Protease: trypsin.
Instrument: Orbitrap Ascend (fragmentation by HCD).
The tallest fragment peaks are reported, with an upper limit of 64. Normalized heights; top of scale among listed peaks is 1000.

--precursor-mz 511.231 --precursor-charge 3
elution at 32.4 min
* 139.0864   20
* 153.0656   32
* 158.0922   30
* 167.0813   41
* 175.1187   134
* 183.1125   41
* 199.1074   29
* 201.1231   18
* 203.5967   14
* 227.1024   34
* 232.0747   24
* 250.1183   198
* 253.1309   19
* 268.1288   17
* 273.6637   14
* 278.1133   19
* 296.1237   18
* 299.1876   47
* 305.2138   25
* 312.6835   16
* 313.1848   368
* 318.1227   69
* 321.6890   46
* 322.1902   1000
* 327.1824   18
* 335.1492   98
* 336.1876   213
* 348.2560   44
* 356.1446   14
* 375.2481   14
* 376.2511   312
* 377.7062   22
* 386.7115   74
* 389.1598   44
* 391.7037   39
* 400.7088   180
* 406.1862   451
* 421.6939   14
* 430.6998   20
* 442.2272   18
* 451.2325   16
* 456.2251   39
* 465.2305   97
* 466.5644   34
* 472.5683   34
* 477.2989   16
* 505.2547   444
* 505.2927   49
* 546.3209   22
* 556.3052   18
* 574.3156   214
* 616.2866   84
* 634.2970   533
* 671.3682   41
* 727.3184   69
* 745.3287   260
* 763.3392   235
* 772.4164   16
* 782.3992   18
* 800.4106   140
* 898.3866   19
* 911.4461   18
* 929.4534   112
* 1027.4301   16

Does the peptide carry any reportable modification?
Yes. What should be reported: a TMTpro tag on the N-terminus, phosphorylation on S3 and carbamidomethylation on C9.

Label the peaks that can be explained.
y1+ 175.1187
y2+ 335.1492
y3+ 406.1862
y3++ 203.5967
y4+ 505.2547
y4++ 253.1309
y5+ 634.2970
y6+ 763.3392
y7++ 430.6998
b1+ 376.2511
b2+ 505.2927
b5+ 898.3866
b6+ 1027.4301
y1-NH3+ 158.0922
y2-NH3+ 318.1227
y3-NH3+ 389.1598
y5-H2O+ 616.2866
y6-H2O+ 745.3287
y7-H2O++ 421.6939
b3-H3PO4+ 574.3156
b4-H3PO4+ 671.3682
b5-H3PO4+ 800.4106
b6-H3PO4+ 929.4534
a1+ 348.2560
a2+ 477.2989
internal PE-CO 199.1074
internal PE 227.1024
internal AC(cam) 232.0747
internal PEE 356.1446
whole tag 305.2138

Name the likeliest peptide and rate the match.
1. (tmtpro)-AES(ph)PEEVAC(cam)R [very high]

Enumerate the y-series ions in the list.
y1, y2, y3, y4, y5, y6 and y7.

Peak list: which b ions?
b1, b2, b5 and b6.